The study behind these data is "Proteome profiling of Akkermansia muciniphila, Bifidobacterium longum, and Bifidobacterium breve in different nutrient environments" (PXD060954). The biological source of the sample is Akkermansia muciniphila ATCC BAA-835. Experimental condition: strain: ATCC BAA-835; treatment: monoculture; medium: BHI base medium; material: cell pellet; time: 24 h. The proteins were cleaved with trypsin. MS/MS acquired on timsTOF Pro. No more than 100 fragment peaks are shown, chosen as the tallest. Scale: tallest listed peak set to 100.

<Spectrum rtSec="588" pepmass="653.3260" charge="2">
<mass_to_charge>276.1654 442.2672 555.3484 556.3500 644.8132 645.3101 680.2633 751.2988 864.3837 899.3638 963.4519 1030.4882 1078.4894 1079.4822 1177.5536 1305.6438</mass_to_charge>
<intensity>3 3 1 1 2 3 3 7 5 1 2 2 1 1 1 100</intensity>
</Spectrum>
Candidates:
1. KVDVIAC[Carbamidomethyl]EDTR (prob. 0.99)
PTMs: carbamidomethylation on C7
Explained intensity: 97%
Bonds covered: 7 of 10
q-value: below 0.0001
Source protein: Ribosomal RNA small subunit methyltransferase I (rsmI, B2UPG8)
Position in protein: 31-41
Measured neutral mass: 1304.637 Da
Identified fragments: 276.1654 is y2 +TR | 680.2633 is y5 +C[Carbamidomethyl]ED | 751.2988 is y6 +A | 864.3837 is y7 +I | 963.4519 is y8 +V | 1078.4894 is y9 +D | 1177.5536 is y10 +V | 442.2672 is b4 | 555.3484 is b5 +I | 1030.4882 is b9 | 644.8132 is precursor-NH3++ | 1305.6438 is precursor | 645.3101 is precursor-NH3++ 13C